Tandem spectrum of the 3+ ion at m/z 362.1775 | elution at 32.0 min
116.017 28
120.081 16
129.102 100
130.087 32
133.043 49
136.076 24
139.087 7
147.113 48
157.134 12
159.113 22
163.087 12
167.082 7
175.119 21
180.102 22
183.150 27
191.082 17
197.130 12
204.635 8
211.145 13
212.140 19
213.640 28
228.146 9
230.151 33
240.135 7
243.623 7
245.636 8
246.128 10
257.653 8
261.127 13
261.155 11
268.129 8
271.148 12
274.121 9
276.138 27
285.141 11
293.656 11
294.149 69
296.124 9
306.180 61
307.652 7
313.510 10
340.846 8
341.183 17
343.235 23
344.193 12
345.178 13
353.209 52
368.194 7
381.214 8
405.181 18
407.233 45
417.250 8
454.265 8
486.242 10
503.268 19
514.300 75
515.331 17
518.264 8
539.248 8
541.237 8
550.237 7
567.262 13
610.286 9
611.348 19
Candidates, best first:
1. M[+15.9949]KELC[+57.0215]IM[+15.9949]K, near certain
PTMs: oxidation on M1, carbamidomethylation on C5 and oxidation on M7; Formula: C44H81N11O14S3; Precursor error: -1.8 ppm; Matched intensity: 43%; Backbone bonds with an ion: 6 of 7; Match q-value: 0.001; Precursor neutral mass: 1083.511 Da; Residues the ladder does not order: M1-K2
Annotation:
ion	m/z
y1-H2O	129.102
y1-NH3	130.087
imm. C(cam)	133.043
y1	147.113
b2-CH4SO	212.140
y2-CH4SO	230.151
b2	276.138
y2	294.149
precursor-CH4SO+++	340.846
b3-CH4SO	341.183
y3-CH4SO	343.235
b3	405.181
y3	407.233
b4-CH4SO	454.265
y4-CH4SO	503.268
b4	518.264
y4-NH3	550.237
y4	567.262

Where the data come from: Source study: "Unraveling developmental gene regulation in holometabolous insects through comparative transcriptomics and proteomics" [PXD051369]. Sample species: Bombyx mori. Sample conditions: material: whole animal; time: pupa, day 3 post-pupation; stage: pupa. Proteins were digested with trypsin. Fragmentation was carried out by HCD, with Orbitrap Exploris 480 as the instrument.